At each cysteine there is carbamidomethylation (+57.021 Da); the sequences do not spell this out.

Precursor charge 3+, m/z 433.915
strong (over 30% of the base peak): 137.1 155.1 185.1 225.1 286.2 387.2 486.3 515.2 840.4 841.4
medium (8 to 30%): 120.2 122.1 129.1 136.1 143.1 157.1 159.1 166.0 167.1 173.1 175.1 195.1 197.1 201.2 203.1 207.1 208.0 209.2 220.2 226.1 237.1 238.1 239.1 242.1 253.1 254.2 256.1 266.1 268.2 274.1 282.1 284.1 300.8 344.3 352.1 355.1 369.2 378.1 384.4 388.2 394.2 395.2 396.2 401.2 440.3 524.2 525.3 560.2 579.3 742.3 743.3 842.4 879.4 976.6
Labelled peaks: 185.1 [y1] | 256.1 [y2] | 387.2 [y3] | 486.3 [y4] | 840.4 [y8] | 976.6 [y9] | 369.2 [y3-H2O] | 159.1 [a2] | 388.2 [y3 M+1] | 841.4 [y8 M+1]
Assignment: VSHK[Label:13C(6)15N(2)]PSGLVMAR[Label:13C(6)15N(4)]
Posterior probability: 0.99
Modifications: a heavy SILAC label on K4 and a heavy SILAC label on R12
Elemental formula: C43[13C]12H96N12[15N]6O15S
From protein: Dual specificity mitogen-activated protein kinase kinase 1 (MAP2K1, Q02750)
Species: Homo sapiens
Measured neutral mass: 1298.723 Da
Order not fixed by the main ion series: V1-H3, P5-L8

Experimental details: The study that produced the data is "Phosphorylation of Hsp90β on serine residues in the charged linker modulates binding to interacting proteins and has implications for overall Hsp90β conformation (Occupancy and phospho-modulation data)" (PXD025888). The material is from Homo sapiens. The mass spectrometer was Orbitrap Fusion. Fragments were measured at unit resolution, so match them within 0.5 m/z.